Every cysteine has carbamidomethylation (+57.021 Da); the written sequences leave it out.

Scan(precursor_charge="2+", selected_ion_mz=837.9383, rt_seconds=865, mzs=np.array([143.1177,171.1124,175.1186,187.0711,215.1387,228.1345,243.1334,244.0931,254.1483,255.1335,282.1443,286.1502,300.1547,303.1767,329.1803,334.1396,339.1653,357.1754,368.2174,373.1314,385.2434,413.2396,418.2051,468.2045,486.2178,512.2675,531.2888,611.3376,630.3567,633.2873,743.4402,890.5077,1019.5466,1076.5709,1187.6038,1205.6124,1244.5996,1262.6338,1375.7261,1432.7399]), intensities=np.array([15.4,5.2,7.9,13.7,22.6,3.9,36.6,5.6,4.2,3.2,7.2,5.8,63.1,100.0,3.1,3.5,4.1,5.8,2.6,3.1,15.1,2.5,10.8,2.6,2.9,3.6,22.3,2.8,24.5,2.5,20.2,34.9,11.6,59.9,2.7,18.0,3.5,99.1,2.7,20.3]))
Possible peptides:
#1 LEGIGEGEFLVLDQR (0.99)
Monoisotopic mass: 1673.8625 Da
Explained intensity: 95%
Bonds covered: 13 of 14
Precursor neutral mass: 1673.862 Da
Order not fixed by the main ion series: L1-E2
Assigned peaks:
175.1186 y_1 +R
303.1767 y_2 +Q
418.2051 y_3 +D
531.2888 y_4 +L
630.3567 y_5 +V
743.4402 y_6 +L
890.5077 y_7 +F
1019.5466 y_8 +E
1076.5709 y_9 +G
1205.6124 y_10 +E
1262.6338 y_11 +G
1375.7261 y_12 +I
1432.7399 y_13 +G
243.1334 b_2 +LE
300.1547 b_3 +G
413.2396 b_4 +I
286.1502 y_2-NH3
1187.6038 y_10-H2O
282.1443 b_3-H2O
215.1387 a_2
385.2434 a_4
143.1177 internal GI-CO
171.1124 internal GI
187.0711 internal EG
228.1345 internal GIG
244.0931 internal DQ
334.1396 internal GEF
357.1754 internal LDQ
373.1314 internal GEGE

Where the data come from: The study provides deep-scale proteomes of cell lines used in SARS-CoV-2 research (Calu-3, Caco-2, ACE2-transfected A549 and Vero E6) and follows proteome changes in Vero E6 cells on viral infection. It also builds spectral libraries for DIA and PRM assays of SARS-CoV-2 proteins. Proteolytic enzyme: trypsin. For these measurements the instrument was Orbitrap Fusion Lumos.